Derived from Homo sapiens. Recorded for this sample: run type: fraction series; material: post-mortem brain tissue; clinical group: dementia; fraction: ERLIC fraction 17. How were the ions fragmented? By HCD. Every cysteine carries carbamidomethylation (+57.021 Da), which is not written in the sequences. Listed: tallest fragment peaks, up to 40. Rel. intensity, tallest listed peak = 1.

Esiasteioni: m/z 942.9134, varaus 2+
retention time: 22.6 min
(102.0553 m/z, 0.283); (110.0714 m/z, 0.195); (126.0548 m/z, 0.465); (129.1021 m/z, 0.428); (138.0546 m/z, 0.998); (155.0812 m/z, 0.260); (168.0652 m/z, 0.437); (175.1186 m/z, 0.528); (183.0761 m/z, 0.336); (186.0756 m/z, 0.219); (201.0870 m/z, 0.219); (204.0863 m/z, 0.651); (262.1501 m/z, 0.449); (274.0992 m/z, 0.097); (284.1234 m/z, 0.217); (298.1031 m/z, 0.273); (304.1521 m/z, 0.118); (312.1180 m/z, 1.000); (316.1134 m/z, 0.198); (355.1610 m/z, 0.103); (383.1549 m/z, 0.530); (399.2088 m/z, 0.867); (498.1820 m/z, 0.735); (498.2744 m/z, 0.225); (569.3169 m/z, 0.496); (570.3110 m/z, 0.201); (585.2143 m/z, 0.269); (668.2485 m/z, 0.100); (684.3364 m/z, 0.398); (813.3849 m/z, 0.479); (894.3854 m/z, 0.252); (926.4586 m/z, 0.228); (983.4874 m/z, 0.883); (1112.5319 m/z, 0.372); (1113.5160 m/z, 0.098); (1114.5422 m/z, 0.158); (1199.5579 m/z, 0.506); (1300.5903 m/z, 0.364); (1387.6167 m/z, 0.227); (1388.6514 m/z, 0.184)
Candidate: (-17.03)-QAEADSTSEGLEDAVHSR
Reliability: high
Modified residues: cyclisation to pyroglutamate on the N-terminus | Chemical formula: C75H117N23O34 | Intensity explained: 67% | Organism: Homo sapiens | Residues the ladder does not order: Q1-A2
Ion assignments:
(102.0553 m/z, 0.283) "Imm-E"; (110.0714 m/z, 0.195) "Imm-H"; (126.0548 m/z, 0.465) "unassigned"; (129.1021 m/z, 0.428) "unassigned"; (138.0546 m/z, 0.998) "unassigned"; (155.0812 m/z, 0.260) "a2"; (168.0652 m/z, 0.437) "unassigned"; (175.1186 m/z, 0.528) "y1"; (183.0761 m/z, 0.336) "b2"; (186.0756 m/z, 0.219) "unassigned"; (201.0870 m/z, 0.219) "AE internal"; (204.0863 m/z, 0.651) "unassigned"; (262.1501 m/z, 0.449) "y2"; (274.0992 m/z, 0.097) "unassigned"; (284.1234 m/z, 0.217) "a3"; (298.1031 m/z, 0.273) "EAD-H2O internal"; (304.1521 m/z, 0.118) "unassigned"; (312.1180 m/z, 1.000) "b3"; (316.1134 m/z, 0.198) "EAD internal"; (355.1610 m/z, 0.103) "a4"; (383.1549 m/z, 0.530) "b4"; (399.2088 m/z, 0.867) "y3"; (498.1820 m/z, 0.735) "b5"; (498.2744 m/z, 0.225) "y4"; (569.3169 m/z, 0.496) "y5"; (570.3110 m/z, 0.201) "unassigned"; (585.2143 m/z, 0.269) "b6"; (668.2485 m/z, 0.100) "b7-H2O"; (684.3364 m/z, 0.398) "y6"; (813.3849 m/z, 0.479) "y7"; (894.3854 m/z, 0.252) "unassigned"; (926.4586 m/z, 0.228) "y8"; (983.4874 m/z, 0.883) "y9"; (1112.5319 m/z, 0.372) "y10"; (1113.5160 m/z, 0.098) "unassigned"; (1114.5422 m/z, 0.158) "unassigned"; (1199.5579 m/z, 0.506) "y11"; (1300.5903 m/z, 0.364) "unassigned"; (1387.6167 m/z, 0.227) "unassigned"; (1388.6514 m/z, 0.184) "unassigned"